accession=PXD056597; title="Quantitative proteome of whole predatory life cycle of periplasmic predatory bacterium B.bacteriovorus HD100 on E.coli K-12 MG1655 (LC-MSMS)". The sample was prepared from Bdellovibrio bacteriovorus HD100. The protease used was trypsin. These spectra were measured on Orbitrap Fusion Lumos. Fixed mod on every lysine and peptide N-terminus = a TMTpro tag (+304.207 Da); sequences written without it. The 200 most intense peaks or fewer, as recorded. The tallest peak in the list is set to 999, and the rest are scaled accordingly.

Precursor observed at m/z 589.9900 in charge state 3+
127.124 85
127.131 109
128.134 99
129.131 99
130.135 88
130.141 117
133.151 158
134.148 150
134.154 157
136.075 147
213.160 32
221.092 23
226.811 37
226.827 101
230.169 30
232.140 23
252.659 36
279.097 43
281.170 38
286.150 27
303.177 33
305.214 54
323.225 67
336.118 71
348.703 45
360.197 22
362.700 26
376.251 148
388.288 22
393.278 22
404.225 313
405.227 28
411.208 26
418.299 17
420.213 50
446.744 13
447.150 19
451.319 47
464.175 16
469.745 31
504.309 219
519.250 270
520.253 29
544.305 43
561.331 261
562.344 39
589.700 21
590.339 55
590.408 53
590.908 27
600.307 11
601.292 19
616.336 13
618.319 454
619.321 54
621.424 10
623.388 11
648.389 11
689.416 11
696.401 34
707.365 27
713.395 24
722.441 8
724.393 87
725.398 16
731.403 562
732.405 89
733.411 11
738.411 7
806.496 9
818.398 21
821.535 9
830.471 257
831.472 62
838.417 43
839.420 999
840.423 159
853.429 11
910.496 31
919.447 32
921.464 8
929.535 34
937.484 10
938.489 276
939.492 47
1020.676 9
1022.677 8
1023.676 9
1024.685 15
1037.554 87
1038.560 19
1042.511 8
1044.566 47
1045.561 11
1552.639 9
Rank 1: AQGYDVVIVDTAGR
Confidence: near certain
Chemical formula: C71[13C]7H127N19[15N]2O25; Calculated monoisotopic mass: 1766.9488 Da; Precursor error: -0.3 ppm; Backbone bonds with an ion: 12 of 13; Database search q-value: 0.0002; Protein: Signal recognition particle receptor FtsY (ftsY, Q6MNR5); Neutral mass: 1766.948 Da
Assigned peaks: 127.12 -> reporter ion; 127.13 -> reporter ion; 128.13 -> reporter ion; 129.13 -> reporter ion; 130.14 -> reporter ion; 130.14 -> reporter ion; 133.15 -> reporter ion; 134.15 -> reporter ion; 134.15 -> reporter ion; 136.08 -> imm Y; 213.16 -> internal-VI; 221.09 -> internal-GY; 232.14 -> y2; 279.10 -> internal-YD; 286.15 -> y3-NH3; 303.18 -> y3; 305.21 -> tag ion; 336.12 -> internal-GYD; 376.25 -> b1; 404.23 -> y4; 405.23 -> y4 iso1; 464.18 -> internal-QGYD; 504.31 -> b2; 519.25 -> y5; 520.25 -> y5 iso1; 544.31 -> b3-NH3; 561.33 -> b3; 600.31 -> y6-H2O; 601.29 -> y6-NH3; 618.32 -> y6; 619.32 -> y6 iso1; 696.40 -> a4; 707.37 -> b4-NH3; 713.40 -> y7-H2O; 724.39 -> b4; 725.40 -> b4 iso1; 731.40 -> y7; 732.41 -> y7 iso1; 733.41 -> y7 iso2; 830.47 -> y8; 831.47 -> y8 iso1; 839.42 -> b5; 840.42 -> b5 iso1; 910.50 -> a6; 921.46 -> b6-NH3; 929.54 -> y9; 938.49 -> b6; 939.49 -> b6 iso1; 1037.55 -> b7; 1038.56 -> b7 iso1; 1044.57 -> y10; 1045.56 -> y10 iso1